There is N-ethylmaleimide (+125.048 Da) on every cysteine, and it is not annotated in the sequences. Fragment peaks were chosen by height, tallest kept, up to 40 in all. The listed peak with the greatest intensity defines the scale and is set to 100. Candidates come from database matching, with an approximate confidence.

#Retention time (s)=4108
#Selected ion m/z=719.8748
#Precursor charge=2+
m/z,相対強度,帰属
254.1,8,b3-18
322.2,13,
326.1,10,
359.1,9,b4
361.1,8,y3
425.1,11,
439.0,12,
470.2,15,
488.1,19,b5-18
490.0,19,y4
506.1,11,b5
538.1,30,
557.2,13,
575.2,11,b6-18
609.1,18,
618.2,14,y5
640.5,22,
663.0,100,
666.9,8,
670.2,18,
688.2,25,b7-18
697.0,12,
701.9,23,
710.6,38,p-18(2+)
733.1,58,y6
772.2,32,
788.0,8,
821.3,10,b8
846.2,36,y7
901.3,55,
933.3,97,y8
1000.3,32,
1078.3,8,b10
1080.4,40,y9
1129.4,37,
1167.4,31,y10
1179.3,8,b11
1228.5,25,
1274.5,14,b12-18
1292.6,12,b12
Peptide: GTLSFSIDQETIK 99%
Modified residues: none | Elemental formula: C63H103N15O23 | Theoretical neutral mass: 1437.7351 Da | Share of listed intensity explained: 49% | Backbone bonds with an ion: 10 of 12 | Measured neutral mass: 1437.735 Da

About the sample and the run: Peptides were produced with trypsin as the protease. The measurements used Orbitrap Fusion Lumos as the mass spectrometer and CID for fragmentation. Low-resolution MS/MS; allow 0.5 m/z on fragment masses.